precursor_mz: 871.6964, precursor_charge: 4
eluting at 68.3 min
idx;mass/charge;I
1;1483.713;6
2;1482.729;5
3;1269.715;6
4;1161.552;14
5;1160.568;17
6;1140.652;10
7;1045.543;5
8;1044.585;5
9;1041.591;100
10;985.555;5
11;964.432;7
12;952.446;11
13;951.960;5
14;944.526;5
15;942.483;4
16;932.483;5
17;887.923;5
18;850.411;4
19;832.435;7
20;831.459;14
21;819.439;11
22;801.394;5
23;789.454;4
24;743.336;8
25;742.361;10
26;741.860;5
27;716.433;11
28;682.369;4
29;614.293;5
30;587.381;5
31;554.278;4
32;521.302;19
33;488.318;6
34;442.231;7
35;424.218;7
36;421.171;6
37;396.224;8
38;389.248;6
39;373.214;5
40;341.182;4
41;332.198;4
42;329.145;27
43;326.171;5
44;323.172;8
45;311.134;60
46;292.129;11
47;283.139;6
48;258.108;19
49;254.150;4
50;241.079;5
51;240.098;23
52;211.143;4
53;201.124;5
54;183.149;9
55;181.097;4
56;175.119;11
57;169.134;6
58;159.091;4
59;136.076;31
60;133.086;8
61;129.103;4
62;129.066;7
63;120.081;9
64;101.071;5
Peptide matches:
* EQALPVGSVELHPEDPPQYQEVPLDEVVTLR, probability 90%
Modifications: none
Molecular formula: C155H243N39O52
Bond coverage: 14 of 30
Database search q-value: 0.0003
Observed mass: 3482.756 Da
Fragment annotation: 101.07 is imm Q, 136.08 is imm Y, 175.12 is y(1), 183.15 is internal-LP-28, 201.12 is internal-VT, 211.14 is internal-LP, 240.10 is b(2)-18, 241.08 is b(2)-17, 254.15 is internal-PVG, 258.11 is b(2), 292.13 is internal-QY, 311.13 is b(3)-18, 323.17 is internal-PPQ, 326.17 is internal-EVP, 329.15 is b(3), 341.18 is internal-PVGS, 389.25 is y(3), 421.17 is internal-YQE, 424.22 is b(4)-18, 442.23 is b(4), 488.32 is y(4), 521.30 is y(9)^2, 554.28 is internal-PLDEV, 587.38 is y(5), 614.29 is internal-PPQYQ, 716.43 is y(6), 743.34 is internal-PPQYQE, 801.39 is b(15)^2, 831.46 is y(7), 944.53 is y(8), 1041.59 is y(9), 1140.65 is y(10), 1269.72 is y(11)

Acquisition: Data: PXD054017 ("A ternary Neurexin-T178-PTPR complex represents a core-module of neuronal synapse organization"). The study's record names Mus musculus and Rattus norvegicus. The digestion used trypsin.